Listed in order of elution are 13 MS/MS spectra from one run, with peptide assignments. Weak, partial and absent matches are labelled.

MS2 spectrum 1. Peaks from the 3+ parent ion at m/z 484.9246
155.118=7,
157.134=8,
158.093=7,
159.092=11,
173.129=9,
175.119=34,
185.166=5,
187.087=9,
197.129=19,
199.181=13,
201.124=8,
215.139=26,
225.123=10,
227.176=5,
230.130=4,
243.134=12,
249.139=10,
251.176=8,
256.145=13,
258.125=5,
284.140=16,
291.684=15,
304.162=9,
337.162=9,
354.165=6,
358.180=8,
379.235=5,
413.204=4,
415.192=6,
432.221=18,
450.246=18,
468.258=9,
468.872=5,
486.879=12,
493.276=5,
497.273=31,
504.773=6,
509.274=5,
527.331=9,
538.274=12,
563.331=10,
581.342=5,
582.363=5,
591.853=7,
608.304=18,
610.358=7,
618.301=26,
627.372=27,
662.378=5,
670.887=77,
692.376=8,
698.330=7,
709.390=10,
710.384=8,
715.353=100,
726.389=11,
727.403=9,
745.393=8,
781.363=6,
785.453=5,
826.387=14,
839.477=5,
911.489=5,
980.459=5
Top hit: [Delta:H(2)C(2)]-LKNDIQPWQER - 85%
Fragment annotation: 158.093 is y1-NH3, 159.092 is imm. W, 175.119 is y1, 249.139 is b4++, 251.176 is b2-NH3, 304.162 is y2, 358.180 is y5++, 413.204 is y6-H2O++, 415.192 is y3-NH3, 432.221 is y3, 497.273 is b4, 582.363 is a5, 610.358 is b5, 618.301 is y4, 698.330 is y5-NH3, 715.353 is y5, 826.387 is y6-NH3

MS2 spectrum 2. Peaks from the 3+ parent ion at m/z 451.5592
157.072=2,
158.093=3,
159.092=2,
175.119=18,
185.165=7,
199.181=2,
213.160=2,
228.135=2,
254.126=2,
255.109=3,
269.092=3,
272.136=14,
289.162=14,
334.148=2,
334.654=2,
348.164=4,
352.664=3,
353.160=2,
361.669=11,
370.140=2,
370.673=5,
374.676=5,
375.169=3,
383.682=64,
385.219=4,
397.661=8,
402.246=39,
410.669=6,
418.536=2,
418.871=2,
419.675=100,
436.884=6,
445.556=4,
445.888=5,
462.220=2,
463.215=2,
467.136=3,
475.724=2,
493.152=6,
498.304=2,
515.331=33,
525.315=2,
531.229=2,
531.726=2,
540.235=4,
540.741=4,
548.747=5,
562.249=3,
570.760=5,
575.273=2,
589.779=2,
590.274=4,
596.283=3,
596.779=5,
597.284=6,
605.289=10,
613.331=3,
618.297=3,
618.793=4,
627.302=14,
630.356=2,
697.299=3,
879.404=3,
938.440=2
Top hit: VLNTWADIINR with a calcium ion in place of two protons (+37.947 Da); the site is not settled - 90%
Fragment annotation: 158.093 is y1-NH3, 159.092 is imm. W, 175.119 is y1, 185.165 is a2, 213.160 is b2, 272.136 is y2-NH3, 289.162 is y2, 334.654 is y5++, 385.219 is y3-NH3, 402.246 is y3, 418.536 is y10+++, 418.871 is y10+++ iso1, 445.556 is parent-H2O+++, 445.888 is parent-NH3+++, 463.215 is y7++, 498.304 is y4-NH3, 515.331 is y4, 562.249 is y9-NH3++, 570.760 is y9++, 618.297 is y10-H2O++, 618.793 is y10-NH3++, 627.302 is y10++

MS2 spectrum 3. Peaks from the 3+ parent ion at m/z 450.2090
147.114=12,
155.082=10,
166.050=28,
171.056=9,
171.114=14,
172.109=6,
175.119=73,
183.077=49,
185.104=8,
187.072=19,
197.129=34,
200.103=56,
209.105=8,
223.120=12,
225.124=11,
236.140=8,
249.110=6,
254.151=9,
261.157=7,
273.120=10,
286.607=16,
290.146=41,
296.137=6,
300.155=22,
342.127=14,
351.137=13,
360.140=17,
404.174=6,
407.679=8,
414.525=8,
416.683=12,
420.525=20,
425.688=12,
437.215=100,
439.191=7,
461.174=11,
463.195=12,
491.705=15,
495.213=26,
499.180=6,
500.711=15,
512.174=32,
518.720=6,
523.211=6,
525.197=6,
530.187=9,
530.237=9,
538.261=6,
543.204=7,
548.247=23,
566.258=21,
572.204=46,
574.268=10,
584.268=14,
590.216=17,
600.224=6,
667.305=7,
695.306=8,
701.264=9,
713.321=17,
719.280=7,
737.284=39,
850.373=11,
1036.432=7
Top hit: AQLGEIFEFDR and an aluminium ion in place of three protons (+23.958 Da), position not fixed by the fragments - 90%
Fragment annotation: 171.114 is internal-LG, 172.109 is a2, 175.119 is y1, 183.077 is b2-NH3, 187.072 is internal-GE, 200.103 is b2, 273.120 is y2-NH3, 286.607 is y4-H2O++, 290.146 is y2, 300.155 is internal-LGE, 360.140 is y5-H2O++, 416.683 is y6-H2O++, 425.688 is y6++, 437.215 is y3, 518.720 is y8++, 543.204 is internal-EIFE[Cation:Al], 566.258 is y9-H2O++, 572.204 is y4-H2O, 590.216 is y4, 719.280 is y5-H2O, 737.284 is y5, 850.373 is y6, 1036.432 is y8

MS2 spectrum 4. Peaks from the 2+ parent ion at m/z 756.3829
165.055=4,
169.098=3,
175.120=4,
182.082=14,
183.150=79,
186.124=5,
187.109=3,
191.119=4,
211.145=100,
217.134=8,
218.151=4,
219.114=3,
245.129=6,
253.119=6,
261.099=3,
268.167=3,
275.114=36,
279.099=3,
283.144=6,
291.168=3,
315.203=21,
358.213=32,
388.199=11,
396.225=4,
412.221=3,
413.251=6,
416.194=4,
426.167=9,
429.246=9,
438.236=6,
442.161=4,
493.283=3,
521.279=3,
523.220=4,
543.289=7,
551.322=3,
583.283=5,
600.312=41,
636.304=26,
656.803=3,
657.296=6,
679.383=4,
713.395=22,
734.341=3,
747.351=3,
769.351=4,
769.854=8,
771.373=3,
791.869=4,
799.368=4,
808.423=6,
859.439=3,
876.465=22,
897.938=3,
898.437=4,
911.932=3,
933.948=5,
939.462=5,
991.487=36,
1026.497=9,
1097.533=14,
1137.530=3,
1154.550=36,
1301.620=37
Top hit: [Delta:H(2)C(2)]-LAFYDYIGNNPAK - 85%
Fragment annotation: 169.098 is internal-PA, 183.150 is a2, 191.119 is internal-AF-CO, 211.145 is b2, 218.151 is y2, 219.114 is internal-AF, 279.099 is internal-YD, 315.203 is y3, 358.213 is b3, 412.221 is y4-NH3, 426.167 is internal-FYD, 429.246 is y4, 442.161 is internal-YDY, 493.283 is a4, 521.279 is b4, 543.289 is y5, 583.283 is y6-NH3, 600.312 is y6, 636.304 is b5, 713.395 is y7, 771.373 is a6, 799.368 is b6, 859.439 is y8-NH3, 876.465 is y8, 991.487 is y9, 1137.530 is y10-NH3, 1154.550 is y10, 1301.620 is y11

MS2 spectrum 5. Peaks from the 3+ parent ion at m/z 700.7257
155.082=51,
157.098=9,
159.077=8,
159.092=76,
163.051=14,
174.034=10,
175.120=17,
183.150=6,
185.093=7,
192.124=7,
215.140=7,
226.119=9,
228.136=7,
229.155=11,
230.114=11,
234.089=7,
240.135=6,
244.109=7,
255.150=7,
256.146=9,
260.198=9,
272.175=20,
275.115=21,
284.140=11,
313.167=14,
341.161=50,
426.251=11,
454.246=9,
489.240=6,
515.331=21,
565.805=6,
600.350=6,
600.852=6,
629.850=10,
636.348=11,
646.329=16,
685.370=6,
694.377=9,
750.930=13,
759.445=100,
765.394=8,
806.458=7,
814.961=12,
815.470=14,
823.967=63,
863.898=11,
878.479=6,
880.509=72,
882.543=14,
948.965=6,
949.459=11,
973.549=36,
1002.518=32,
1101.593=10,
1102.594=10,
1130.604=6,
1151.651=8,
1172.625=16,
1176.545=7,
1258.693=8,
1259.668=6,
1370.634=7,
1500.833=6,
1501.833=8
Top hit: GPWLEPLRGPNGLDLN[Ammonia-loss]KLK - 20% / GPWLEPLRGPN[Ammonia-loss]GLDLNKLK - 15%
Fragment annotation, assuming the first: 155.082 is b2, 159.092 is imm. W, 226.119 is internal-N[Ammonia-loss]K, 256.146 is internal-PW-CO, 260.198 is y2, 284.140 is internal-PW, 313.167 is a3, 341.161 is b3, 426.251 is a4, 454.246 is b4, 685.370 is b13-H2O++, 694.377 is b13++, 750.930 is y14-NH3++, 759.445 is y14++, 814.961 is y15-H2O++, 815.470 is y15-H2O++ iso1, 823.967 is y15++, 880.509 is y16++, 973.549 is y17++, 1151.651 is y11

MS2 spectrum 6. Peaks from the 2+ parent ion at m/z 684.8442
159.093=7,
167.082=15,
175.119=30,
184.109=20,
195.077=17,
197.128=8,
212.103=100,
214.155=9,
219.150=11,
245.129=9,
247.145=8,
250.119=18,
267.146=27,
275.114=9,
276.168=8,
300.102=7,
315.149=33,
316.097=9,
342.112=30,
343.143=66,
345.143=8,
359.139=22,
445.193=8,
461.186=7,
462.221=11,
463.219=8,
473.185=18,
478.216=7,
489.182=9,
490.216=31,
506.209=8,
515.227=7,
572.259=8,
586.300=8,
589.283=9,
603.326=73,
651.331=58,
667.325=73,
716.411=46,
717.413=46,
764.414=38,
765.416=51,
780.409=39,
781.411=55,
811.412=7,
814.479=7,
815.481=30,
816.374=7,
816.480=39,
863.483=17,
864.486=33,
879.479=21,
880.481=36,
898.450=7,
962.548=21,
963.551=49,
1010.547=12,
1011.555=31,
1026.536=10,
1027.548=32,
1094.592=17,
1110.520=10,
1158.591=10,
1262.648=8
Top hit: [Delta:H(2)C(2)]-QGMFVLPFM[Oxidation]TR - 60% / [Delta:H(2)C(2)]-QGM[Oxidation]FVLPFMTR - 25%
Fragment annotation, assuming the first: 175.119 is y1, 184.109 is a2, 195.077 is b2-NH3, 212.103 is b2, 276.168 is y2, 315.149 is a3, 343.143 is b3, 462.221 is a4, 473.185 is b4-NH3, 490.216 is b4, 572.259 is b5-NH3, 589.283 is b5, 603.326 is y5-CH4SO, 667.325 is y5, 716.411 is y6-CH4SO, 780.409 is y6, 781.411 is b7-H2O, 815.481 is y7-CH4SO, 879.479 is y7, 962.548 is y8-CH4SO, 1026.536 is y8

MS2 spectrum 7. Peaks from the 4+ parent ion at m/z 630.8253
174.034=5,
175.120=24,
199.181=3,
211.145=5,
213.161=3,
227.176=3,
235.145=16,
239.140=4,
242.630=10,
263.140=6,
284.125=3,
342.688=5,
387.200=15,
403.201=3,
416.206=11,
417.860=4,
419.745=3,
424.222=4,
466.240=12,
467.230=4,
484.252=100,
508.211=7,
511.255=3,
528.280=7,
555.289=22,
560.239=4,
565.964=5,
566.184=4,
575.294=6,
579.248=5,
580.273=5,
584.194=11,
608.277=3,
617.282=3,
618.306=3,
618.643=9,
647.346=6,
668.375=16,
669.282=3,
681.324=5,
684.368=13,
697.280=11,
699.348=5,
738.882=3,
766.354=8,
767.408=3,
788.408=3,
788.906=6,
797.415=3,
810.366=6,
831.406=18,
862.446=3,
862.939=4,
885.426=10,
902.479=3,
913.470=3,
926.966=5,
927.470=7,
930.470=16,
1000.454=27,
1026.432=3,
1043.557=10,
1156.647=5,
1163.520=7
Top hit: KGDLNVGM[Oxidation]VLILPEGFELAPPDR and an aluminium ion in place of three protons (+23.958 Da), position not fixed by the fragments - 90%
Fragment annotation: 175.120 is y1, 199.181 is internal-LI-CO, 211.145 is internal-LP, 213.161 is internal-VL, 227.176 is internal-LI, 242.630 is y4++, 284.125 is b3-NH3, 342.688 is b7++, 387.200 is y3, 403.201 is internal-VGM[Oxidation]V, 416.206 is b8++, 466.240 is y4-H2O, 467.230 is y4-NH3, 484.252 is y4, 511.255 is b5-NH3, 528.280 is b5, 555.289 is y5, 584.194 is internal-PE[Cation:Al]GFE, 617.282 is y11-H2O++, 668.375 is y6, 684.368 is b7, 697.280 is internal-PE[Cation:Al]GFEL, 767.408 is b8-CH4SO, 788.906 is b15++, 797.415 is y7, 831.406 is b8, 862.446 is b16++, 902.479 is a9, 926.966 is b17++, 927.470 is b17++ iso1, 930.470 is b9, 1043.557 is b10, 1156.647 is b11

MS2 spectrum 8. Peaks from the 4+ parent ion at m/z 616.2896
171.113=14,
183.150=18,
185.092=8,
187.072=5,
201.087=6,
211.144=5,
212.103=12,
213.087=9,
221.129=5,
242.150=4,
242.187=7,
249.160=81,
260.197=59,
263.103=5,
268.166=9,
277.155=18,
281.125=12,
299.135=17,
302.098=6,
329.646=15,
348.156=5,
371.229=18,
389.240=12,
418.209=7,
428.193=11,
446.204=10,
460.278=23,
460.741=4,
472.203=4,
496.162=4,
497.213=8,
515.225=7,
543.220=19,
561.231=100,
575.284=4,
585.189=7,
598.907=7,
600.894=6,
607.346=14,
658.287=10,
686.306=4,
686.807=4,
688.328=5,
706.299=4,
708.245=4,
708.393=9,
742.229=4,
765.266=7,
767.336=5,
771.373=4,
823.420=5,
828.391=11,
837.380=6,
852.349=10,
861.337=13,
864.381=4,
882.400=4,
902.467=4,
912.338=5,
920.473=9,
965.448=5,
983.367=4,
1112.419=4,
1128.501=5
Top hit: LYPGGSFDPLGLADDPDTFAELK and an aluminium ion in place of three protons (+23.958 Da), position not fixed by the fragments - 90%
Fragment annotation: 212.103 is internal-PGG, 242.150 is internal-GLA, 242.187 is y2-H2O, 249.160 is a2, 260.197 is y2, 268.166 is internal-PLG, 277.155 is b2, 299.135 is internal-PGGS, 302.098 is internal-ADD, 348.156 is internal-FAE, 371.229 is y3-H2O, 389.240 is y3, 446.204 is internal-PGGSF, 460.278 is y4, 460.741 is y8++, 575.284 is b6, 585.189 is internal-PGGSFD[Cation:Al], 607.346 is y5, 708.393 is y6, 823.420 is y7, 861.337 is b8, 902.467 is y8-H2O, 920.473 is y8, 1128.501 is b11

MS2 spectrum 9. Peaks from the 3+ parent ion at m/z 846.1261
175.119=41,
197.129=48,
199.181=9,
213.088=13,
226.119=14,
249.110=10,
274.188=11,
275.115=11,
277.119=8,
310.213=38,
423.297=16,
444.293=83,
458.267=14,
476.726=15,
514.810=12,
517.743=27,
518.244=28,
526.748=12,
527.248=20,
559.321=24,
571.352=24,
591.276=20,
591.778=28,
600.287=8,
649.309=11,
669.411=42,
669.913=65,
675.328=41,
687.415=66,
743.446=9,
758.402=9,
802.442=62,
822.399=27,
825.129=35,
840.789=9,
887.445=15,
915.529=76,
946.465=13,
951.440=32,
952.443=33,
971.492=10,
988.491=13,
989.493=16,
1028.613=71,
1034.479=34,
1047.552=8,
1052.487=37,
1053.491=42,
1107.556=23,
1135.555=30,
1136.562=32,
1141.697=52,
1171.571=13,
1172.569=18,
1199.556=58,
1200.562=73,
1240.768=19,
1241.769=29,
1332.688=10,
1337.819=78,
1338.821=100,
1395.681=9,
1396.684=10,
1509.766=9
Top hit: [Delta:H(2)C(2)]-RM[Oxidation]PTFFETFPVLLLDKDGIVR - 70%
Fragment annotation: 175.119 is y1, 197.129 is internal-PV, 274.188 is y2, 277.119 is internal-FE, 310.213 is internal-PVL, 423.297 is internal-PVLL, 444.293 is y4, 458.267 is y8++, 514.810 is y9++, 517.743 is b8-H2O++, 518.244 is b8-H2O++ iso1, 526.748 is b8++, 559.321 is y5, 571.352 is y10++, 591.276 is b9-H2O++, 591.778 is b9-H2O++ iso1, 600.287 is b9++, 669.411 is y12++, 669.913 is y12++ iso1, 675.328 is b5, 687.415 is y6, 758.402 is b6-CH4SO, 802.442 is y7, 822.399 is b6, 887.445 is b7-CH4SO, 915.529 is y8, 951.440 is b7, 952.443 is b7 iso1, 988.491 is b8-CH4SO, 989.493 is b8-CH4SO iso1, 1028.613 is y9, 1034.479 is b8-H2O, 1052.487 is b8, 1053.491 is b8 iso1, 1135.555 is b9-CH4SO, 1136.562 is b9-CH4SO iso1, 1141.697 is y10, 1199.556 is b9, 1200.562 is b9 iso1, 1240.768 is y11, 1241.769 is y11 iso1, 1337.819 is y12, 1338.821 is y12 iso1, 1395.681 is b11, 1396.684 is b11 iso1

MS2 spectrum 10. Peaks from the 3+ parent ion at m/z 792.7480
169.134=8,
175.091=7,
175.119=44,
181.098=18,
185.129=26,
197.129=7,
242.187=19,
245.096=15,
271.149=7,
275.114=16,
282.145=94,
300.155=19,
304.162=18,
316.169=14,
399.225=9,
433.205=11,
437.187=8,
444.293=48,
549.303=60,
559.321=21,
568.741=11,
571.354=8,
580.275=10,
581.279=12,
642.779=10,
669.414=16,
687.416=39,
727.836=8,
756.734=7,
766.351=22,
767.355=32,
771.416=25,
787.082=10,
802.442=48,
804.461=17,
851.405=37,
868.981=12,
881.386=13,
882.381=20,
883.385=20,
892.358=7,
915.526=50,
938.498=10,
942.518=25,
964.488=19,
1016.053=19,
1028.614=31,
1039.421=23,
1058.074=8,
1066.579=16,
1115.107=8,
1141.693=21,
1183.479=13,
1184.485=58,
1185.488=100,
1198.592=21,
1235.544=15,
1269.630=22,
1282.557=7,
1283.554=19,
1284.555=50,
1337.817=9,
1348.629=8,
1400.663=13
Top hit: M[Oxidation]PTFFETFPVLLLDKDGIVR, carrying a sodium ion in place of a proton (+21.982 Da) at an undetermined site - 90%
Fragment annotation: 175.119 is y1, 181.098 is b2-CH4SO, 245.096 is b2, 282.145 is b3-CH4SO, 444.293 is y4, 559.321 is y5, 571.354 is y10++, 669.414 is y12++, 687.416 is y6, 771.416 is parent-CH4SO+++, 787.082 is parent-NH3+++, 802.442 is y7, 868.981 is y15++, 892.358 is b7, 915.526 is y8, 942.518 is y16++, 1016.053 is y17++, 1028.614 is y9, 1039.421 is b8, 1058.074 is y18-NH3++, 1066.579 is y18++, 1115.107 is y19++, 1141.693 is y10, 1235.544 is b10, 1337.817 is y12, 1348.629 is b11

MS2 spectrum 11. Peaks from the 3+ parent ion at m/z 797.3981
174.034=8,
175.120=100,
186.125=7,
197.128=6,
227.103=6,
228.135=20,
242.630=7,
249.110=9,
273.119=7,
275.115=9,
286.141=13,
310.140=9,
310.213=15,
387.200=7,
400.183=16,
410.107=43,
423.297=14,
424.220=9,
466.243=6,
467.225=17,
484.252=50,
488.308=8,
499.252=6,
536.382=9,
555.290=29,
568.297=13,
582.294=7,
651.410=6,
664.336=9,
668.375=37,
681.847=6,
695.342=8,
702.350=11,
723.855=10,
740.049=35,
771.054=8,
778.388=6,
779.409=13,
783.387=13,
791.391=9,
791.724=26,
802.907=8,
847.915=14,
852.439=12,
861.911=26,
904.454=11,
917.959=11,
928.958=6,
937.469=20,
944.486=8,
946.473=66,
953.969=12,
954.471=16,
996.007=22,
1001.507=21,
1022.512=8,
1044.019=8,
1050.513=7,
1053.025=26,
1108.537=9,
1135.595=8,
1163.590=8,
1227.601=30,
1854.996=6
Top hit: no peptide assigned

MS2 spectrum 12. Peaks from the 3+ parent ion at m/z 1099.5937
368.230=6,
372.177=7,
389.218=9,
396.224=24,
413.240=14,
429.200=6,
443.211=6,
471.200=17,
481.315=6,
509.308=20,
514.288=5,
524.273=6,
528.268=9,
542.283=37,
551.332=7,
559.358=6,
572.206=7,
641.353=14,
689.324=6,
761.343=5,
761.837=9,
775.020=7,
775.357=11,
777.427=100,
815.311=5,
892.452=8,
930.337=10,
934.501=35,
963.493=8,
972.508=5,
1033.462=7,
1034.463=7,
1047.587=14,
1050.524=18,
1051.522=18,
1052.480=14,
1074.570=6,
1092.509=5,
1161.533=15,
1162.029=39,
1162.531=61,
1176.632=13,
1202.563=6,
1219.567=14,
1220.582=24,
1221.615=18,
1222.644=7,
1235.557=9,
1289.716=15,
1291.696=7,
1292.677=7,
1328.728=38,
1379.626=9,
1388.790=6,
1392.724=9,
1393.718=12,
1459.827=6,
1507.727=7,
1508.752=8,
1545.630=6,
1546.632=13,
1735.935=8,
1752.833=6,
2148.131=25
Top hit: AVEIEVPQAVLPDTVFEAVIELPYDK[Carbamidomethyl]QVK - 35%
Fragment annotation: 372.177 is internal-EIE, 396.224 is internal-VPQA, 413.240 is b4, 509.308 is internal-PQAVL, 514.288 is a5, 524.273 is b5-H2O, 542.283 is b5, 559.358 is y4, 641.353 is b6, 689.324 is internal-PYDK[Carbamidomethyl]Q, 934.501 is y7, 1047.587 is y8, 1074.570 is y18++, 1176.632 is y9, 1289.716 is y10, 1328.728 is y23++, 1388.790 is y11, 1459.827 is y12, 1735.935 is y14, 2148.131 is y18

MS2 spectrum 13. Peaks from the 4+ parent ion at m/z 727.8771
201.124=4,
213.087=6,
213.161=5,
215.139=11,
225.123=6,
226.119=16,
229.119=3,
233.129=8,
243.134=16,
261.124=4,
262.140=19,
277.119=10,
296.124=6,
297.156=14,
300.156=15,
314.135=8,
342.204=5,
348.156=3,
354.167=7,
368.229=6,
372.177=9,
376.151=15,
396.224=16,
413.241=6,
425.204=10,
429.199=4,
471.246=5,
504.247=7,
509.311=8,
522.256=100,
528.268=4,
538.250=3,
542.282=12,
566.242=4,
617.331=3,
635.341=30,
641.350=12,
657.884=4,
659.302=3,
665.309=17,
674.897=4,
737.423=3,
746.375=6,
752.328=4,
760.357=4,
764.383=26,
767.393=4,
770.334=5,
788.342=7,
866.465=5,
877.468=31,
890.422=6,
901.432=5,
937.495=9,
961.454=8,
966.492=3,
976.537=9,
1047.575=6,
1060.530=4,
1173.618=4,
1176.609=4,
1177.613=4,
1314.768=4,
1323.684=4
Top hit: AVEIEVPQAVLPDTVFEAVIELPYDK with an aluminium ion in place of three protons (+23.958 Da) (unlocalised) - 90%
Fragment annotation: 201.124 is internal-TV, 213.087 is internal-PD, 213.161 is internal-VL, 215.139 is internal-EI-CO, 225.123 is internal-EI-H2O, 226.119 is internal-PQ, 229.119 is internal-VE, 233.129 is internal-PY-CO, 243.134 is internal-EI, 261.124 is internal-PY, 262.140 is y2, 277.119 is internal-FE, 296.124 is internal-PDT-H2O, 297.156 is internal-PQA, 300.156 is b3, 314.135 is internal-PDT, 342.204 is internal-VEI, 348.156 is internal-FEA, 376.151 is internal-PYD, 396.224 is internal-VPQA, 413.241 is b4, 425.204 is y3, 504.247 is y4-H2O, 509.311 is internal-PQAVL, 522.256 is y4, 538.250 is a5, 566.242 is b5, 617.331 is y5-H2O, 635.341 is y5, 665.309 is b6, 746.375 is y6-H2O, 764.383 is y6, 877.468 is y7, 890.422 is b8, 961.454 is b9, 976.537 is y8, 1047.575 is y9, 1060.530 is b10, 1173.618 is b11, 1176.609 is y10, 1177.613 is y10 iso1, 1323.684 is y11

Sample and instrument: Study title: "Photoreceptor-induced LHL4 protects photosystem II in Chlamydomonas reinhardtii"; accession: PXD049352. organism=Chlamydomonas reinhardtii. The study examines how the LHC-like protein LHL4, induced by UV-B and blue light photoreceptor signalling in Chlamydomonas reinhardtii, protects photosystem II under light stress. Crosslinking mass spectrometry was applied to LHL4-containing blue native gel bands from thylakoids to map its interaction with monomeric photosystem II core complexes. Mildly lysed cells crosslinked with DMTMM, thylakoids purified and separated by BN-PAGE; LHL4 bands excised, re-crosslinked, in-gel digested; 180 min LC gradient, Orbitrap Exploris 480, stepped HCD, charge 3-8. The digesting enzyme was trypsin. The instrument in this experiment was Orbitrap Exploris 480.